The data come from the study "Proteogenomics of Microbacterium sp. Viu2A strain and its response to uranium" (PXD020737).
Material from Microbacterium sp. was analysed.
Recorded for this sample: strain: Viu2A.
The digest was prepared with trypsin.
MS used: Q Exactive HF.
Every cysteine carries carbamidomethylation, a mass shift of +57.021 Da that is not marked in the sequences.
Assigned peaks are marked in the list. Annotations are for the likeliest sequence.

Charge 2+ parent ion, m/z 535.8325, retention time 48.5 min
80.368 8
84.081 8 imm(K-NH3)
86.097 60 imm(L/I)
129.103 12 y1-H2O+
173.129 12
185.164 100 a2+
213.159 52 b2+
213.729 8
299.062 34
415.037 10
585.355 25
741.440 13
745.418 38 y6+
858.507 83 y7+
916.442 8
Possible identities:
1. VILAERLEK | 90%
Formula: C48H87N13O14
Intensity explained: 75%
Bonds covered: 2 of 8
Order taken from the database: V1-I2, A4-K9